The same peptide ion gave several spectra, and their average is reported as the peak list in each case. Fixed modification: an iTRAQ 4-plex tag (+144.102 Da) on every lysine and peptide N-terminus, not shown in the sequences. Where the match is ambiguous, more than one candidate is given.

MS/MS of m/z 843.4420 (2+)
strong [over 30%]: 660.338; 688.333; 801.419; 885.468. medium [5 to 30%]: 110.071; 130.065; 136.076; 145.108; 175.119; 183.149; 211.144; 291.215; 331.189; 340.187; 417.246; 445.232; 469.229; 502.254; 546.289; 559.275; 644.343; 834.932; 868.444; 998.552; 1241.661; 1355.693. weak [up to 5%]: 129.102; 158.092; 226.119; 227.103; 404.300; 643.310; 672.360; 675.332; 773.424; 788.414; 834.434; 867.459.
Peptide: WNGWIPIEEIER (confident)
Mods: only the fixed ones | Molecular formula: C76[13C]3H116N19[15N]O21 | Calculated mass: 1684.8695 Da | Share of listed intensity explained: 83% | Backbone bonds with an ion: 10 of 11
Ion assignments:
145.108,whole tag
158.092,y1-NH3
175.119,y1
183.149,internal IP-CO
211.144,internal IP
331.189,b1
340.187,internal PIE
417.246,y3
445.232,b2
469.229,internal PIEE
502.254,b3
546.289,y4
660.338,a4
675.332,y5
688.333,b4
773.424,a5
788.414,y6
801.419,b5
834.434,precursor-H2O 2+
834.932,precursor-NH3 2+
867.459,y7-H2O
868.444,y7-NH3
885.468,y7
998.552,y8
1241.661,y10
1355.693,y11

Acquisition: Organism: Plasmodium falciparum. Fragmentation technique: HCD.